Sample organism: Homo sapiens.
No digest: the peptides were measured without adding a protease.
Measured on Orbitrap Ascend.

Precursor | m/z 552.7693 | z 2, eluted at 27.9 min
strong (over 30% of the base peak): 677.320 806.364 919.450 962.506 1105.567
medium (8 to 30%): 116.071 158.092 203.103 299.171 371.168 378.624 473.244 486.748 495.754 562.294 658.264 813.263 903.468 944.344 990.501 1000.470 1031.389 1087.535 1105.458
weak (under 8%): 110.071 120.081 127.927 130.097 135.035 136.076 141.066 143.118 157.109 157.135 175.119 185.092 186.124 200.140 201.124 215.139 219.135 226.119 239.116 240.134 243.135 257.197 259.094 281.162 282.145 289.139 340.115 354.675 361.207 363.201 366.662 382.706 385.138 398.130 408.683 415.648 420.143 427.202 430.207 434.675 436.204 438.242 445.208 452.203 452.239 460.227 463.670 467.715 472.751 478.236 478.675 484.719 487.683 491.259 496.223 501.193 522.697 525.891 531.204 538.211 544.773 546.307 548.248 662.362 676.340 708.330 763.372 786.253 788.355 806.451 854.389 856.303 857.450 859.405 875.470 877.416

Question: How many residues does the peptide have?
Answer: 10 residues long.

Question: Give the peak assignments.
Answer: y1 = 175.119, y3 = 363.201, y4 = 491.259, y5 = 562.294, y6 = 677.320, y7 = 806.364, y8 = 919.450, y8²⁺ = 460.227, y9 = 990.501, y9²⁺ = 495.754, b3 = 299.171, y1-H2O = 157.109, y4-H2O = 473.244, y7-H2O = 788.355, y9-H2O²⁺ = 486.748, b3-H2O = 281.162, b3-NH3 = 282.145, a2 = 158.092

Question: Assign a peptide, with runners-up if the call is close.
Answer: NAIEDAQSTR, firm

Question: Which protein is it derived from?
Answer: Intermembrane lipid transfer protein VPS13C (VPS13C, Q709C8), residues 3724 to 3733.

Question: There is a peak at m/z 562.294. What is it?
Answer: m/z 562.294 = y5; the last 5 residues (AQSTR), charge 1+.